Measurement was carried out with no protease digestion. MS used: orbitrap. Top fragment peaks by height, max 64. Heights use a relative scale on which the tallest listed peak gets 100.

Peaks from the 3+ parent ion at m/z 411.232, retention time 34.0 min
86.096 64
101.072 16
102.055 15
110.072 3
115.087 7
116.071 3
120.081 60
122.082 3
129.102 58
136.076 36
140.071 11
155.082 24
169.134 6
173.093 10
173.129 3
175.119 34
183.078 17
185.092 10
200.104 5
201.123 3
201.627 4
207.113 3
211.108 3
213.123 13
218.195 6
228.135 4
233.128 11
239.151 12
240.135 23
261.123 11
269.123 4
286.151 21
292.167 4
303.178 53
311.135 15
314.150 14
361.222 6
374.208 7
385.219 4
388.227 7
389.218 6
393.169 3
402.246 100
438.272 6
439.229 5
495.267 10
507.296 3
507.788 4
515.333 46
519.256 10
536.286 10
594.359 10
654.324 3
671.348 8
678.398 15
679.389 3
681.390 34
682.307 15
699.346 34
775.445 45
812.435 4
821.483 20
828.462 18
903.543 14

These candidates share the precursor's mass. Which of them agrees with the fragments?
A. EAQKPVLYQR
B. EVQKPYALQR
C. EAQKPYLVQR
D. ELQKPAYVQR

The peptide is EAQKPYLVQR (C). Looking at matched b and y ions, we get 6 for A, 3 for B, 9 for C and 4 for D.

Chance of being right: 0.99
Assigned peaks:
- y1, 175.119
- y2, 303.178
- y3, 402.246
- y3++, 201.627
- y4, 515.333
- y5, 678.398
- y6, 775.445
- y6++, 388.227
- y7, 903.543
- y2-NH3, 286.151
- y3-NH3, 385.219
- y8-NH3++, 507.788
- b2-H2O, 183.078
- b3-H2O, 311.135
- b4-H2O, 439.229
- b5-H2O, 536.286
- b6-H2O, 699.346
- b7-H2O, 812.435
- a1, 102.055
- a2, 173.093
- internal AQ, 200.104
- internal VQ, 228.135
- internal PY-CO, 233.128
- internal PY, 261.123
- internal PYL, 374.208
- internal KPY, 389.218
- imm(L/I), 86.096
- imm(Q), 101.072
- imm(Y), 136.076